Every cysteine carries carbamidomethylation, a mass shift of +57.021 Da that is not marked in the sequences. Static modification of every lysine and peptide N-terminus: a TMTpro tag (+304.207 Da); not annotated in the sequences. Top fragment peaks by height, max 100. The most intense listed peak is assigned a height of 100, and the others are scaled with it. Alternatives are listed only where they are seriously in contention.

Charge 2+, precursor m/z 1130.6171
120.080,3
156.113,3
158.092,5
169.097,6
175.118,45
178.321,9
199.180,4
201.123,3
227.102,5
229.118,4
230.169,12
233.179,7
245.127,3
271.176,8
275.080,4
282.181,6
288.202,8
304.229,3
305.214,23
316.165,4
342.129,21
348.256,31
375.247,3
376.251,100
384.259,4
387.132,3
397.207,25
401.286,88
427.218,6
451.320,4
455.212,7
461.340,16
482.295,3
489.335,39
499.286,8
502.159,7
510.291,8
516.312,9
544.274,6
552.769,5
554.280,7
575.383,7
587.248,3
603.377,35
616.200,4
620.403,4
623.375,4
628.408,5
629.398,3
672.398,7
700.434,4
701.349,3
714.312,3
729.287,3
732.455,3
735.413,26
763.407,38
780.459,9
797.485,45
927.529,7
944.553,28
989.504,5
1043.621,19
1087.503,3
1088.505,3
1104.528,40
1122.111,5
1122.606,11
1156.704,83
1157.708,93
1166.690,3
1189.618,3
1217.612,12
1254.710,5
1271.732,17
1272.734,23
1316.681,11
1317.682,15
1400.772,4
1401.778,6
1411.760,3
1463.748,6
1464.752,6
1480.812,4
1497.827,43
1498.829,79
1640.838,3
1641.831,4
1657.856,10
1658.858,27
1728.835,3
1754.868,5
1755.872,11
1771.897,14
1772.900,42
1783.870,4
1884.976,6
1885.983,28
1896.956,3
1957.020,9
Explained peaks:
m/z 175.12: y1 +R
m/z 288.20: y2 +L
m/z 401.29: y3 +I
m/z 516.31: y4 +D
m/z 629.40: y5 +L
m/z 700.43: y6 +A
m/z 797.49: y7 +P
m/z 944.55: y8 +F
m/z 1043.62: y9 +V
m/z 1156.70: y10 +I
m/z 1271.73: y11 +D
m/z 1400.77: y12 +E
m/z 1497.83: y13 +P
m/z 1657.86: y14 +C
m/z 1771.90: y15 +N
m/z 1884.98: y16 +I
m/z 376.25: b1 +A
m/z 489.34: b2 +I
m/z 603.38: b3 +N
m/z 763.41: b4 +C
m/z 989.50: b6 +PE
m/z 1104.53: b7 +D
m/z 1217.61: b8 +I
m/z 1316.68: b9 +V
m/z 1463.75: b10 +F
m/z 158.09: y1-NH3
m/z 271.18: y2-NH3
m/z 384.26: y3-NH3
m/z 499.29: y4-NH3
m/z 780.46: y7-NH3
m/z 927.53: y8-NH3
m/z 1254.71: y11-NH3
m/z 1480.81: y13-NH3
m/z 1640.84: y14-NH3
m/z 1754.87: y15-NH3
m/z 1087.50: b7-NH3
m/z 348.26: a1
m/z 461.34: a2
m/z 575.38: a3
m/z 735.41: a4
m/z 1189.62: a8
m/z 1122.11: prec-NH3++
m/z 169.10: int(PA)
m/z 201.12: int(DI-CO)
m/z 227.10: int(PE)
m/z 229.12: int(DI)
m/z 245.13: int(FP)
m/z 275.08: int(NC)
m/z 282.18: int(PAL)
m/z 316.17: int(FPA)
m/z 342.13: int(PED)
m/z 387.13: int(CPE)
m/z 397.21: int(PALD)
m/z 455.21: int(PEDI)
m/z 502.16: int(CPED)
m/z 510.29: int(PALDI)
m/z 554.28: int(PEDIV)
m/z 623.38: int(PALDIL)
m/z 701.35: int(PEDIVF)
m/z 120.08: immonium F
m/z 305.21: tag ion
m/z 1088.51: b7-NH3 13C
m/z 1122.61: prec-NH3++ 13C
m/z 1157.71: y10 13C
m/z 1272.73: y11 13C
m/z 1317.68: b9 13C
m/z 1401.78: y12 13C
m/z 1464.75: b10 13C
m/z 1641.83: y14-NH3 13C
Candidate sequences:
#1 AINCPEDIVFPALDILR [99%]
PTMs: only the fixed ones
Formula: C96[13C]7H167N23[15N]2O29S
Monoisotopic mass: 2259.2258 Da
Intensity explained: 79%
Bonds covered: 16 of 16
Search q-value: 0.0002
Protein: Phospholipase A-2-activating protein (PLAA, Q9Y263)
Protein's organism: Homo sapiens
Order taken from the database: none

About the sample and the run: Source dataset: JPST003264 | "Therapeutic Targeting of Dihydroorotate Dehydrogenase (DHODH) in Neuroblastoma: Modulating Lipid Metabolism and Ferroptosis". Organism: Homo sapiens. Cells lysed in SDC/SLS phase-transfer buffer, reduced, alkylated, Lys-C/trypsin digested, TMTpro 18-plex labelled, pooled, high-pH reversed-phase fractionated into 8 fractions; nano-LC C18 50 min gradient, Orbitrap Fusion Lumos DDA HCD MS2. Sample details: strain: SK-N-BE(2)C; material: cells; medium: DMEM with 10% fetal bovine serum; mixed conditions: Regorafenib vs DMSO vehicle, DHODH shRNA knockdown vs LacZ control; fraction: fraction 7. Proteolysis: trypsin. Instrument: Orbitrap Fusion Lumos, HCD.